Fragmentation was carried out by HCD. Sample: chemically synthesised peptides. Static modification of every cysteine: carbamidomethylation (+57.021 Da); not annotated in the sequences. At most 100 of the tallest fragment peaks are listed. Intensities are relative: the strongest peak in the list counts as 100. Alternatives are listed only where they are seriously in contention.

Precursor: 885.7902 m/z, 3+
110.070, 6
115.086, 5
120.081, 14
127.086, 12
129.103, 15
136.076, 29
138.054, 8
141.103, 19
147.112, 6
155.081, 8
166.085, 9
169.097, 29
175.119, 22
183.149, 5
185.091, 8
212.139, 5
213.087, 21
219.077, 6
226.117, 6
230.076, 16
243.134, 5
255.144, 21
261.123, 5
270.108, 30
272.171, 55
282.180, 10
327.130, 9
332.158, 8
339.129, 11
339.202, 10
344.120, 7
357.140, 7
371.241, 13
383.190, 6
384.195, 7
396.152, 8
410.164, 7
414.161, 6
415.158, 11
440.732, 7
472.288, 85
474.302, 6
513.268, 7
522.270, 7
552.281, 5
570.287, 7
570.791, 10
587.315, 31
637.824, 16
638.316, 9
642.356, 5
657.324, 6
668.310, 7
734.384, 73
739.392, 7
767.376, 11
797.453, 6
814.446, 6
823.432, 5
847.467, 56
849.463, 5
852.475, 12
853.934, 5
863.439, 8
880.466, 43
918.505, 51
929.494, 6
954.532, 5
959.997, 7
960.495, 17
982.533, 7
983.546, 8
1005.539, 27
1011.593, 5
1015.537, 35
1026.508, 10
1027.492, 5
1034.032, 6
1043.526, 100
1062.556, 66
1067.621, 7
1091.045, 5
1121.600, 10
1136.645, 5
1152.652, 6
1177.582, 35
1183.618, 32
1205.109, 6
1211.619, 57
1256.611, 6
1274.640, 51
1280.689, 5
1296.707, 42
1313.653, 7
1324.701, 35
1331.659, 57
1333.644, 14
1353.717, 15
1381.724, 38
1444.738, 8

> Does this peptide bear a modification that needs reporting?
Nope.

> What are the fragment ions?
F immonium	120.081
GP-CO internal	127.086
Y immonium	136.076
AP-CO internal	141.103
GP internal	155.081
AP internal	169.097
y1	175.119
PD-CO internal	185.091
PD internal	213.087
b2	230.076
y2-NH3	255.144
YP internal	261.123
GPD internal	270.108
y2	272.171
PAL internal	282.180
GPDG internal	327.130
YPA internal	332.158
PALG internal	339.202
b3	344.120
PDGS internal	357.140
y3	371.241
LGPD internal	383.190
b7 2+	384.195
b4	415.158
b8 2+	440.732
y4	472.288
b9-H2O 2+	513.268
b9 2+	522.270
y5-NH3	570.287
b10 2+	570.791
y5	587.315
y12 2+	637.824
y13-H2O 2+	657.324
b6	668.310
y6	734.384
b7	767.376
y7	847.467
a8	852.475
b8-NH3	863.439
b8	880.466
y8	918.505
y9	1005.539
a9	1015.537
b9-NH3	1026.508
b9	1043.526
y10	1062.556
y11	1177.582
a11	1183.618
b11	1211.619
y12	1274.640
a12	1296.707
y13-H2O	1313.653
b12	1324.701
y13	1331.659
b13	1381.724
y14	1444.738

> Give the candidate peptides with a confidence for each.
NDNAPRVLYPALGPDGSALFDTVPR
Chance of being right: 99%